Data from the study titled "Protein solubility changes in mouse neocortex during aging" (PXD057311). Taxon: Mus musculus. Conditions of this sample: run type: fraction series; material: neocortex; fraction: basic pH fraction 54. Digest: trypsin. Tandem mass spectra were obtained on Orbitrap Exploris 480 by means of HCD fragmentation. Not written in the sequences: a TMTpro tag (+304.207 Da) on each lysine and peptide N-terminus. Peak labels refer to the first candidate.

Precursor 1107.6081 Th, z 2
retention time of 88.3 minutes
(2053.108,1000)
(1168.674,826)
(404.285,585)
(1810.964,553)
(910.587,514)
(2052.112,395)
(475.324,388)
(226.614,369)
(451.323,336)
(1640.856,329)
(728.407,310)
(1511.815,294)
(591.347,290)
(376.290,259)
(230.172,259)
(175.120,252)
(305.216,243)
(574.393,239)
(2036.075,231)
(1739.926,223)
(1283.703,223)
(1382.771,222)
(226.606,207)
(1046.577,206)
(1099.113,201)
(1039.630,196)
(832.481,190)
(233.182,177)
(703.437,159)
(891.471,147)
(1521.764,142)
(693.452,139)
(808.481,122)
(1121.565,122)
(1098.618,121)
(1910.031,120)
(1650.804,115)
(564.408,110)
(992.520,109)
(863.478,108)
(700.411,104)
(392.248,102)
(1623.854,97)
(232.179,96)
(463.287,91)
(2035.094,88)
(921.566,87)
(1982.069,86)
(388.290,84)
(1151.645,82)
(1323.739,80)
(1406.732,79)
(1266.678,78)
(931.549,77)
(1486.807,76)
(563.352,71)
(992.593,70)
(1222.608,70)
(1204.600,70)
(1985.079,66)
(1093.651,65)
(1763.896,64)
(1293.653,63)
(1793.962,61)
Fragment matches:
* 451.323 = y(1)
* 564.408 = y(2)
* 693.452 = y(3)
* 808.481 = y(4)
* 921.566 = y(5)
* 992.593 = y(6)
* 1093.651 = y(7)
* 1323.739 = y(9)
* 1486.807 = y(10)
* 1623.854 = y(11)
* 392.248 = b(1)
* 463.287 = b(2)
* 591.347 = b(3)
* 728.407 = b(4)
* 891.471 = b(5)
* 992.520 = b(6)
* 1121.565 = b(7)
* 1222.608 = b(8)
* 1293.653 = b(9)
* 1406.732 = b(10)
* 1521.764 = b(11)
* 1650.804 = b(12)
* 1763.896 = b(13)
* 1204.600 = b(8)-H2O
* 563.352 = a(3)
* 700.411 = a(4)
* 863.478 = a(5)
* 305.216 = intact tag
Candidate: SAQHYTETALDEIK
Confidence in the match: 99%
Mass error: +8.6 ppm
Bonds covered: 13 of 13
From protein: SRSF protein kinase 2 (Srpk2, O54781)
Protein positions: 112-125
Taxon: Mus musculus
Observed mass: 2213.202 Da
Residues the ladder does not order: none